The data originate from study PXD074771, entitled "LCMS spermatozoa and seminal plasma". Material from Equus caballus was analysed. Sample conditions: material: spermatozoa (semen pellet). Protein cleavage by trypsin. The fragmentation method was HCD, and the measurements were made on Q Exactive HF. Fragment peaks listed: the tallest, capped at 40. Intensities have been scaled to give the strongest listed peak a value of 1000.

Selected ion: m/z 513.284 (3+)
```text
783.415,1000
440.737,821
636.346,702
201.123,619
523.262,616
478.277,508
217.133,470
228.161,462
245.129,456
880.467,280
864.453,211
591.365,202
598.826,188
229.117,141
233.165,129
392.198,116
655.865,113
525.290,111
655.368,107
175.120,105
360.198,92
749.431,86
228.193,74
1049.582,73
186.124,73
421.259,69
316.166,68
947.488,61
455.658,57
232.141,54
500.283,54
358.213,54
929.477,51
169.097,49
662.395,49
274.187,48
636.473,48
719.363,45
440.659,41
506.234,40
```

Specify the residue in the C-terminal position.
Arginine (R).

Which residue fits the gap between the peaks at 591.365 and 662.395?
The residue mass of alanine (A) is 71.037, which matches the gap of 71.030.

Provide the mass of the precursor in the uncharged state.
It is 1536.830 Da, since (m/z − 1.00728) × 3 gives that value.

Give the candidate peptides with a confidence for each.
DLLFK[+57.0215]DSALGFVR, 90%

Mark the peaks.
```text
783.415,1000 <?>
440.737,821 <?>
636.346,702 <?>
201.123,619 <a2>
523.262,616 <?>
478.277,508 <y4>
217.133,470 <?>
228.161,462 <?>
245.129,456 <?>
880.467,280 <?>
864.453,211 <y8>
591.365,202 <y5>
598.826,188 <y10++>
229.117,141 <b2>
233.165,129 <?>
392.198,116 <?>
655.865,113 <y11++ isotope>
525.290,111 <y9++>
655.368,107 <y11++>
175.120,105 <y1>
360.198,92 <?>
749.431,86 <y7>
228.193,74 <?>
1049.582,73 <y9>
186.124,73 <?>
421.259,69 <y3>
316.166,68 <?>
947.488,61 <b8>
455.658,57 <?>
232.141,54 <?>
500.283,54 <?>
358.213,54 <?>
929.477,51 <b8-H2O>
169.097,49 <?>
662.395,49 <y6>
274.187,48 <y2>
636.473,48 <?>
719.363,45 <?>
440.659,41 <?>
506.234,40 <?>
```